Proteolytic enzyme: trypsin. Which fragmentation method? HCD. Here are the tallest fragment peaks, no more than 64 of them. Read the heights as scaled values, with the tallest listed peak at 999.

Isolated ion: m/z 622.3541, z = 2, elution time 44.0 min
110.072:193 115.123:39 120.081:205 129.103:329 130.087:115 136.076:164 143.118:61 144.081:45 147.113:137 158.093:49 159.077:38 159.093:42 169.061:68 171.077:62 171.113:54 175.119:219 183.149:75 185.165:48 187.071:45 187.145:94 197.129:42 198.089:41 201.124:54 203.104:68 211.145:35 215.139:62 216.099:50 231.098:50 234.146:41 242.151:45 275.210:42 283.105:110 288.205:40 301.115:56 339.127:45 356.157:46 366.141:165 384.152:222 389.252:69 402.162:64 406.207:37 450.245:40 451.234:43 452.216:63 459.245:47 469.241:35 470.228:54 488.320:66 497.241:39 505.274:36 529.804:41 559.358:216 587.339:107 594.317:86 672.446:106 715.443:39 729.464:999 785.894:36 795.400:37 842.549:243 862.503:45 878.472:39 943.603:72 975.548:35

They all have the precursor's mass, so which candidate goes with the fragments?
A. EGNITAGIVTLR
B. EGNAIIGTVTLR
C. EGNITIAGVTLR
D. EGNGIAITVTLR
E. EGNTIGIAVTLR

Chosen: E (EGNTIGIAVTLR). Matched b and y ions stand at 8 for A, 7 for B, 8 for C, 7 for D and 12 for E.

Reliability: 0.99
Assigned peaks:
143.118 int. IG-CO
158.093 y1-NH3
159.077 a2
169.061 b2-H2O
171.113 int. IG
175.119 y1
187.071 b2
187.145 int. TI-CO
197.129 int. TI-H2O
198.089 int. NT-H2O
201.124 int. VT
215.139 int. TI
216.099 int. NT
242.151 int. GIA
283.105 b3-H2O
288.205 y2
301.115 b3
384.152 b4-H2O
389.252 y3
402.162 b4
488.320 y4
497.241 b5-H2O
559.358 y5
672.446 y6
729.464 y7
842.549 y8
943.603 y9